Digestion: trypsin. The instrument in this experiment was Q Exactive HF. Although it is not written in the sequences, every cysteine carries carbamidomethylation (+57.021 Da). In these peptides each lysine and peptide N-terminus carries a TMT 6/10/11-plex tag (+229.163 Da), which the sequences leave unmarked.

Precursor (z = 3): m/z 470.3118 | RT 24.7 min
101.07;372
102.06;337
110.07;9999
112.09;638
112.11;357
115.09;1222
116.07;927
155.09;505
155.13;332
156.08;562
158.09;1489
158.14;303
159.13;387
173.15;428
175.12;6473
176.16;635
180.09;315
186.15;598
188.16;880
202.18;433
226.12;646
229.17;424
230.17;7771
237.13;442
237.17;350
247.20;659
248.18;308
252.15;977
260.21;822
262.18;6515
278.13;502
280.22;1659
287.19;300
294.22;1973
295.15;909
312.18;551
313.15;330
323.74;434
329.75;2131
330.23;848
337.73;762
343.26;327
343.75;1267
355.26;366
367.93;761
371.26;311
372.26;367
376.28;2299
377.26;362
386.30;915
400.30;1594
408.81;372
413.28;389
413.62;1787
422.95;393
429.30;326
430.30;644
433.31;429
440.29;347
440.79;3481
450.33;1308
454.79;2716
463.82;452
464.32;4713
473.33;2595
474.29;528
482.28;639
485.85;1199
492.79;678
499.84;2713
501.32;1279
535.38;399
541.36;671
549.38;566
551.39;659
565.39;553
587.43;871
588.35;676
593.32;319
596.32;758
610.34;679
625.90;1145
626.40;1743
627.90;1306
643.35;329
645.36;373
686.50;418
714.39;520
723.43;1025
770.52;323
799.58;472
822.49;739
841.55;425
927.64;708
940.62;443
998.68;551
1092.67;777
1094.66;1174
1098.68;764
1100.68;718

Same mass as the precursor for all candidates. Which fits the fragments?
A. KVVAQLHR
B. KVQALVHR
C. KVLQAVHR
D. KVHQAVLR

The peptide is KVLQAVHR (C). Matched b and y ions by option: 9 for A, 11 for B, 17 for C and 7 for D.

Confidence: near certain, 99%
Marked peaks:
- immonium Q, 101.07
- immonium H, 110.07
- immonium R-NH3, 112.09
- y(1)-NH3+, 158.09
- y(1)+, 175.12
- tag ion, 230.17
- b(1)++, 294.22
- y(2)-NH3+, 295.15
- y(2)+, 312.18
- b(2)++, 343.75
- b(3)++, 400.30
- b(4)++, 464.32
- y(4)+, 482.28
- b(5)++, 499.84
- b(6)++, 549.38
- b(1)+, 587.43
- y(5)-NH3+, 593.32
- y(5)+, 610.34
- b(2)+, 686.50
- y(6)+, 723.43
- b(3)+, 799.58
- y(7)+, 822.49
- b(4)+, 927.64
- b(5)+, 998.68